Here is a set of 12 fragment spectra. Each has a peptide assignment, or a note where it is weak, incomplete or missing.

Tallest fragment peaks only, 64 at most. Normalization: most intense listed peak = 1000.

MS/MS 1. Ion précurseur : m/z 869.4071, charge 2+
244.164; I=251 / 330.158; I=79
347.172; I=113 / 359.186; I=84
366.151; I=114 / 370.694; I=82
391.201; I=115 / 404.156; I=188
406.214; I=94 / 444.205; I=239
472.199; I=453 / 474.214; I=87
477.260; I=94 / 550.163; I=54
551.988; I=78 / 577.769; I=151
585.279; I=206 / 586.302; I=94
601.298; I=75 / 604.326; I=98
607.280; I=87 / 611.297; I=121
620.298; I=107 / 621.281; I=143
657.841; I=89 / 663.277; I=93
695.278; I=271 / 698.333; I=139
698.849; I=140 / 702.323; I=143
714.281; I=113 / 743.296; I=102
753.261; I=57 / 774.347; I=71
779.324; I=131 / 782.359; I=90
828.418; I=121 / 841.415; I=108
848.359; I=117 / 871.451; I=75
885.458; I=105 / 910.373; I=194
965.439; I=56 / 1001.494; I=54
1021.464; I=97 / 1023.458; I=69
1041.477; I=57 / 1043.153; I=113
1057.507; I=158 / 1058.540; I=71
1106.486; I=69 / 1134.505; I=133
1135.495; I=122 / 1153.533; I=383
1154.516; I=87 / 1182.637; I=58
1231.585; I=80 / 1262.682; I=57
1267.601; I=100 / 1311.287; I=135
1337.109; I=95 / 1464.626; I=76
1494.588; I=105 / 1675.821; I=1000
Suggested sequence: DNLEINTYQC[+57.0215]KDPK
Probability: 70%
Peak annotations: [(244.164, "y2"), (359.186, "y3"), (444.205, "a4"), (472.199, "b4"), (585.279, "b5"), (698.333, "y11^2"), (782.359, "b7-18"), (1021.464, "y8-18"), (1135.495, "y9-18"), (1153.533, "y9")]

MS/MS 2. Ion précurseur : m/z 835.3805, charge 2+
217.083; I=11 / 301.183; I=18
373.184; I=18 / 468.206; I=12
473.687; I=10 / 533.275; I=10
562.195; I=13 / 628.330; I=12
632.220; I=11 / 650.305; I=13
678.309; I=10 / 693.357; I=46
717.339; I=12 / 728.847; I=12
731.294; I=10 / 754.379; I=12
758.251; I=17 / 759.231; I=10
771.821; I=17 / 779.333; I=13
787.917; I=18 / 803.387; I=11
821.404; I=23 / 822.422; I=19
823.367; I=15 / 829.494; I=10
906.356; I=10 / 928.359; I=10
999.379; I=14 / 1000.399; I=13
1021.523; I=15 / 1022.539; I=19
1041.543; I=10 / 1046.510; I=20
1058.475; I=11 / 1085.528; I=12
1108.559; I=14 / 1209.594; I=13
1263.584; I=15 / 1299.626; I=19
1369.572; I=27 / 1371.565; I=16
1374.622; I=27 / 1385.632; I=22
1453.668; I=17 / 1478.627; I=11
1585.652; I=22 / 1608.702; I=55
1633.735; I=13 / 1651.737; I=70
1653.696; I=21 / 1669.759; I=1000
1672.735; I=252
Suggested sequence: no reliable match

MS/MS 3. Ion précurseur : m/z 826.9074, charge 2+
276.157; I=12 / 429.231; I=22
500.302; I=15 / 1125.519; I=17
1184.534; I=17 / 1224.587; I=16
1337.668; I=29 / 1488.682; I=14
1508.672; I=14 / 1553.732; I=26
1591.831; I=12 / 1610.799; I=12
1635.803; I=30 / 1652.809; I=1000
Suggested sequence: VTDLVNQQQSLEEK with a sodium ion in place of a proton (+21.982 Da) (unlocalised)
Probability: 40%
Peak annotations: [(276.157, "y2"), (429.231, "b4"), (1125.519, "y9"), (1224.587, "y10"), (1337.668, "y11"), (1488.682, "b13-18"), (1553.732, "y13"), (1652.809, "p")]

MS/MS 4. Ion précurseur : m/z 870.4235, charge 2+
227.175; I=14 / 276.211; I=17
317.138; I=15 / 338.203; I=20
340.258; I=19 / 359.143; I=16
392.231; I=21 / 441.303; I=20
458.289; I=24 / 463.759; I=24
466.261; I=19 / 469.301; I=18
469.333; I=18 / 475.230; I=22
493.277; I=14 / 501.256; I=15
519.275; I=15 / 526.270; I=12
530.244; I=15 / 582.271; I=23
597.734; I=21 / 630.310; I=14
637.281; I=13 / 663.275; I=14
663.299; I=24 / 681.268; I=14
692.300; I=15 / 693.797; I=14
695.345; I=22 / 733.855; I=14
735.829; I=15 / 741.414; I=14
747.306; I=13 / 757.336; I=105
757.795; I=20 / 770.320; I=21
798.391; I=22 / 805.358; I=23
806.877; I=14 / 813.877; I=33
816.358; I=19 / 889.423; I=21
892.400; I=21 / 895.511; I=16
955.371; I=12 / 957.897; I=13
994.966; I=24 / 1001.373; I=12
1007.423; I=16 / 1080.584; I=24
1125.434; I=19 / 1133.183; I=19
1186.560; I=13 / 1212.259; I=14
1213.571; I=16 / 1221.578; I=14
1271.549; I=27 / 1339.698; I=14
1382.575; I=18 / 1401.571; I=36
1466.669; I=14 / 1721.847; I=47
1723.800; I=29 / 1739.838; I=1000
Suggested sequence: LLLEYTDTSYEDKK and a sodium ion in place of a proton (+21.982 Da), position not fixed by the fragments
Probability: 40%
Peak annotations: [(227.175, "b2"), (340.258, "b3"), (441.303, "a4"), (469.301, "b4"), (519.275, "y4"), (757.336, "y12^2"), (805.358, "y13-17^2"), (813.877, "y13^2"), (1007.423, "y8"), (1271.549, "y10"), (1382.575, "y11-18"), (1739.838, "p")]

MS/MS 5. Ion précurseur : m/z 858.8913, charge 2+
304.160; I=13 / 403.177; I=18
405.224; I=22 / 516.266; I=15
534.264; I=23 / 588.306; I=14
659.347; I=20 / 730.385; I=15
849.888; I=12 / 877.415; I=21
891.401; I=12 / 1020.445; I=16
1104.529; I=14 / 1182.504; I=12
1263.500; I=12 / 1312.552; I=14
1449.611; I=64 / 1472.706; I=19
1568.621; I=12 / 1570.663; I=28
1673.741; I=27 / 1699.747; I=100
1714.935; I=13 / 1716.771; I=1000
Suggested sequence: [+26.0157]-QLHEYETELEDER
Probability: 40%
Peak annotations: [(304.160, "y2"), (405.224, "b3"), (534.264, "b4"), (849.888, "p-18^2"), (891.401, "y7"), (1020.445, "y8"), (1312.552, "y10"), (1449.611, "y11"), (1716.771, "p")]

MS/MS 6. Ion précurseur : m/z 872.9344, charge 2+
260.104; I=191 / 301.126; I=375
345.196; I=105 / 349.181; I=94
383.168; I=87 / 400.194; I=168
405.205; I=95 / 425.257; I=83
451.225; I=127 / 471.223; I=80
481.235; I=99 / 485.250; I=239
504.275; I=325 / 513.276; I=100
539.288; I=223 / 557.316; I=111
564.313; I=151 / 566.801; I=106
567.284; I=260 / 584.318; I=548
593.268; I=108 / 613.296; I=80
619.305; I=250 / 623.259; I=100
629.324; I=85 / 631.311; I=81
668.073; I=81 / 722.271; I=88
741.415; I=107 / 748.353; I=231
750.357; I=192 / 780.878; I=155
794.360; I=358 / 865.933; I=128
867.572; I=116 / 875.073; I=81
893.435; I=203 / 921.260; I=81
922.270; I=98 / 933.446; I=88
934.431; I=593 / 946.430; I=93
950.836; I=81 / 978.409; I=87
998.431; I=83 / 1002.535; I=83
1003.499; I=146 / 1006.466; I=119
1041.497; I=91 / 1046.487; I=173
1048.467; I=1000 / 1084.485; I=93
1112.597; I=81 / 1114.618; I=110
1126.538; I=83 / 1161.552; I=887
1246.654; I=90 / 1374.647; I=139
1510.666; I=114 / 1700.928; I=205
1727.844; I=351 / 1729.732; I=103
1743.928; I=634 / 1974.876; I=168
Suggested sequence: AIWNVINWEN[+0.9840]VTER
Probability: 99%
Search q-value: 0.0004
From protein: Superoxide dismutase [Mn], mitochondrial (Sod2, P09671)
Peak annotations: [(405.205, "y3"), (485.250, "b4"), (504.275, "y4"), (567.284, "b5-17"), (584.318, "b5"), (619.305, "y5"), (748.353, "y6"), (780.878, "y12^2"), (934.431, "y7"), (1048.467, "y8"), (1161.552, "y9"), (1374.647, "y11")]

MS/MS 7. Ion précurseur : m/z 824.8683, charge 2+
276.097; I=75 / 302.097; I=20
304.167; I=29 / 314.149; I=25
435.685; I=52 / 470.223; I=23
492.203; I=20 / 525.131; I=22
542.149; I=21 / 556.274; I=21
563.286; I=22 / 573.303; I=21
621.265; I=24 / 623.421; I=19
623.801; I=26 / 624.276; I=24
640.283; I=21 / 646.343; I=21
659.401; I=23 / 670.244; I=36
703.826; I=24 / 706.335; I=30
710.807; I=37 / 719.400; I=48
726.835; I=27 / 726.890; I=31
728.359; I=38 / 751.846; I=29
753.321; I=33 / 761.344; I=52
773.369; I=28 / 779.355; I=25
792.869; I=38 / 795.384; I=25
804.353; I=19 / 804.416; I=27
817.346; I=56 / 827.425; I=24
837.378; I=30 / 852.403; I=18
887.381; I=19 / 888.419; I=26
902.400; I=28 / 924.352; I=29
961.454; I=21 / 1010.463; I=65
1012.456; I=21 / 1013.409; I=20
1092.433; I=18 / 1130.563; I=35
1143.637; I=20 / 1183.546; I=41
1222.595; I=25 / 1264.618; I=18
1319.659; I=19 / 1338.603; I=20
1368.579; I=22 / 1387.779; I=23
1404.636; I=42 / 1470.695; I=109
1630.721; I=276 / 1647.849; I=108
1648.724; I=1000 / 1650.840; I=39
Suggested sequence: EDGSHINIIKDEPC[+57.0215] with a sodium ion in place of a proton (+21.982 Da); the site is not settled
Probability: 90%
From protein: Serine protease inhibitor Kazal-type 2 (Spink2, Q8BMY7)
Peak annotations: [(276.097, "y2"), (302.097, "b3"), (542.149, "y4"), (621.265, "b6-18"), (670.244, "y5"), (726.835, "b13-18^2"), (751.846, "y13-17^2"), (753.321, "b7"), (961.454, "b9-18"), (1010.463, "y8"), (1222.595, "b11"), (1404.636, "y12"), (1470.695, "b13"), (1648.724, "p")]

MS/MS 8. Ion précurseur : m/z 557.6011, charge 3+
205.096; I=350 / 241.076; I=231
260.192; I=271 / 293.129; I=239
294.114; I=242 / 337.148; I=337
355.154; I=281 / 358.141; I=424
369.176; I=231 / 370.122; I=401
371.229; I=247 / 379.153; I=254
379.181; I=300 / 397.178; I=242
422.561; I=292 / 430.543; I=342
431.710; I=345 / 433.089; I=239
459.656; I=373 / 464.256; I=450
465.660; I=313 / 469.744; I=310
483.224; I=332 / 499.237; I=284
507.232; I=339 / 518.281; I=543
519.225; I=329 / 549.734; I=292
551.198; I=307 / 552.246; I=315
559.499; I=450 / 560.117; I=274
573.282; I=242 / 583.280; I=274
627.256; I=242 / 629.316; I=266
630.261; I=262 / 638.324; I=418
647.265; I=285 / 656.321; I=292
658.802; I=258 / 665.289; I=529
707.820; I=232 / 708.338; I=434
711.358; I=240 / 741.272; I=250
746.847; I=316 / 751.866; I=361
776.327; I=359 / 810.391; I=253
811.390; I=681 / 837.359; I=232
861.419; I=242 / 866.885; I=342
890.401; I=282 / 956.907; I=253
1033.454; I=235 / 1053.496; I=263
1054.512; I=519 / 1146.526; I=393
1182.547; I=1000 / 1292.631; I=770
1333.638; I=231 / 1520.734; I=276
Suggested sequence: YS[-18.0106]QKEDKYEEEIK
Probability: 70%
Other possibilities: YSQKE[-18.0106]DKYEEEIK (prob. 5%)
Peak annotations, taking the likeliest candidate: [(205.096, "a2"), (260.192, "y2"), (371.229, "y3-18"), (397.178, "y6-17^2"), (469.744, "y7^2"), (518.281, "y4"), (551.198, "internal-YEEE"), (629.316, "y5-18"), (810.391, "y6"), (861.419, "b7"), (1053.496, "y8"), (1182.547, "y9"), (1292.631, "y10-18")]

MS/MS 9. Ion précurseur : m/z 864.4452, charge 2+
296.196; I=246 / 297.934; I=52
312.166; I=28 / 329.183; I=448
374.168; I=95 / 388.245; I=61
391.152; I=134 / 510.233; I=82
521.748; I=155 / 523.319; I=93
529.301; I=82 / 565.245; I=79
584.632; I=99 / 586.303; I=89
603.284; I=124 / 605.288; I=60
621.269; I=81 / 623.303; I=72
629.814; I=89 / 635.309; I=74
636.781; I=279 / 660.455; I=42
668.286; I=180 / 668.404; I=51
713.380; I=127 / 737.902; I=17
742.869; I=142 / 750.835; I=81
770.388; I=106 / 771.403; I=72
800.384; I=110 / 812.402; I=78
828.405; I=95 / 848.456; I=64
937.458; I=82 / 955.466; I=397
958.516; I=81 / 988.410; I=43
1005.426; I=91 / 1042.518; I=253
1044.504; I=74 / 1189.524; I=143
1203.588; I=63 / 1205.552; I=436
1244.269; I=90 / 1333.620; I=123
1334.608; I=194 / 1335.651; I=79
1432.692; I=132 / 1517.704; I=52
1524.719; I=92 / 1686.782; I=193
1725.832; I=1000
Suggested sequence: [+26.0157]-VAVVQYSGQGQQQPGR
Probability: 35%
Peak annotations: [(296.196, "b3"), (312.166, "y3-17"), (521.748, "y10^2"), (523.319, "b5"), (603.284, "y11^2"), (713.380, "y6"), (770.388, "y7"), (955.466, "y9"), (958.516, "b9"), (1042.518, "y10"), (1205.552, "y11"), (1333.620, "y12"), (1432.692, "y13")]

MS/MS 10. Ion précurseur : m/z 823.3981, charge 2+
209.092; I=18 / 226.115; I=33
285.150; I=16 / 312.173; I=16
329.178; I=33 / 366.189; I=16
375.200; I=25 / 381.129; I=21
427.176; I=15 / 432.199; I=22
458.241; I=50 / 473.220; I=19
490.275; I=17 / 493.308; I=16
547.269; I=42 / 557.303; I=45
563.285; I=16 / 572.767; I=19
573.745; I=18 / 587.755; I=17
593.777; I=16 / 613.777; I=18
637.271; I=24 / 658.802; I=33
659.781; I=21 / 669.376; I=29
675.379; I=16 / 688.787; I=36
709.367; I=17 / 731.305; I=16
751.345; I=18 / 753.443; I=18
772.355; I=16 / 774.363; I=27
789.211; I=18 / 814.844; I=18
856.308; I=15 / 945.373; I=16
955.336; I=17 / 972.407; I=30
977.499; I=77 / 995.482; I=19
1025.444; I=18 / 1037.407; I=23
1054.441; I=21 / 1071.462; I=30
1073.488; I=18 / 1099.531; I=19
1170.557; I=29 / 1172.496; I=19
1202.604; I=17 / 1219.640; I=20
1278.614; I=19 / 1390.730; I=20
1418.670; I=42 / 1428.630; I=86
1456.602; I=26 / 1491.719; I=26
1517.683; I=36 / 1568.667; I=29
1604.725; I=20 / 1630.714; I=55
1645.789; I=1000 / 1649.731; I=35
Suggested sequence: VGAFTVVC[+57.0215]KDAEEAK + a sodium ion in place of a proton (+21.982 Da) (site open)
Probability: 90%
From protein: Aspartate aminotransferase, mitochondrial (Got2, P05202)
Peak annotations: [(329.178, "y3-18"), (375.200, "b4"), (458.241, "b5-18"), (547.269, "y5"), (557.303, "b6-18"), (972.407, "y8"), (1054.441, "y9-17"), (1071.462, "y9"), (1099.531, "b10"), (1170.557, "b11"), (1418.670, "y12"), (1428.630, "b13"), (1645.789, "p")]

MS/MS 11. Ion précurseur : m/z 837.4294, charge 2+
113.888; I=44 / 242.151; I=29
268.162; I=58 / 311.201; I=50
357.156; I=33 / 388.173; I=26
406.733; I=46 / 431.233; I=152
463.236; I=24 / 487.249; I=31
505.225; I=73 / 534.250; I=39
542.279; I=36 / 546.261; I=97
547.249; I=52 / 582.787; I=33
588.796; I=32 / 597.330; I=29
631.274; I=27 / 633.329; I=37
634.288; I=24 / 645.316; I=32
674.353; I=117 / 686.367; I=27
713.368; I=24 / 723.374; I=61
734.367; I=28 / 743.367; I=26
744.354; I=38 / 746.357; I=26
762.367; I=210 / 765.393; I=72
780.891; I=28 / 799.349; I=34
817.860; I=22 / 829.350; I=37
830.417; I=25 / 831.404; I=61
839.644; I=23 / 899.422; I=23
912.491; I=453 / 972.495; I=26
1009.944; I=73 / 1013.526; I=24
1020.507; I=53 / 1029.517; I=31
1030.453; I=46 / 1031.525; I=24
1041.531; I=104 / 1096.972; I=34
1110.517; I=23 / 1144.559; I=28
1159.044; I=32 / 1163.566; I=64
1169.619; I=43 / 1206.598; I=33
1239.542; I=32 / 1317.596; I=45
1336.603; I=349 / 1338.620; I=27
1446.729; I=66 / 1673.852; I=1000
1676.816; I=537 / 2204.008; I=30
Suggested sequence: IDFEKEPLGVN[+0.9840]AQGR
Probability: 99%
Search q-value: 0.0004
From protein: Cytoplasmic aconitate hydratase (Aco1, P28271)
Peak annotations: [(431.233, "y4"), (505.225, "b4"), (546.261, "y5"), (633.329, "b5"), (723.374, "y13^2"), (734.367, "a6"), (744.354, "b6-18"), (762.367, "b6"), (780.891, "y14^2"), (912.491, "y9"), (972.495, "b8"), (1029.517, "b9"), (1041.531, "y10"), (1169.619, "y11"), (1673.852, "p")]

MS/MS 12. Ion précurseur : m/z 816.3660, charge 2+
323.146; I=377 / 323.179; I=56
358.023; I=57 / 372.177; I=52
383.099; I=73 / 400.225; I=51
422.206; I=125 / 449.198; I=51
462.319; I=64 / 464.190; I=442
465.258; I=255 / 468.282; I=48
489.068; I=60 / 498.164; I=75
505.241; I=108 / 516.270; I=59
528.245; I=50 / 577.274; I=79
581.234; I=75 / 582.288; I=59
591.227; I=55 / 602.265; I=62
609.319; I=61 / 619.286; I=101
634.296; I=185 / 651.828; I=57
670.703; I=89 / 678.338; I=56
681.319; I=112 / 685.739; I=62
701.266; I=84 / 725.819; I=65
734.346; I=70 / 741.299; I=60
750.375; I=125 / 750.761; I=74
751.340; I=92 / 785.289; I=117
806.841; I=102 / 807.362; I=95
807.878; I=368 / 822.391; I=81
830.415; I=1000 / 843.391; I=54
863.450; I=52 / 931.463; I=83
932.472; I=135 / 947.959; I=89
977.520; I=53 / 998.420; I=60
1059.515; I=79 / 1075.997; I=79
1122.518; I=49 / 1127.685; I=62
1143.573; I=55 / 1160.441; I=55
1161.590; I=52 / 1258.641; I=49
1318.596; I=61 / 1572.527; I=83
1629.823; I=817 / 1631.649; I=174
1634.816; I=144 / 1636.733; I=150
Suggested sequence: GHQVC[+47.9847]QTPVGIEC[+57.0215]R
Probability: 90%
From protein: Mucin-2 (Muc5b, E9Q5I3)
Peak annotations: [(323.146, "b3"), (464.190, "y3"), (577.274, "y4"), (634.296, "y5"), (701.266, "b6"), (785.289, "b7-17"), (807.362, "p-18^2"), (830.415, "y7"), (931.463, "y8"), (1059.515, "y9")]

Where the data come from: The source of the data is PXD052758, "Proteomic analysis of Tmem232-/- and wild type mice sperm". In terms of species, the sample is from Mus musculus. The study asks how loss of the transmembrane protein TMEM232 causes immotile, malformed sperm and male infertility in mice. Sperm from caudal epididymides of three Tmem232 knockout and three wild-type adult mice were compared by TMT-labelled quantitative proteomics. The proteins had been digested by trypsin. Instrument: timsTOF Pro. These are deconvoluted peaks, so an ion of higher charge, the precursor included, can appear at its 1+ m/z.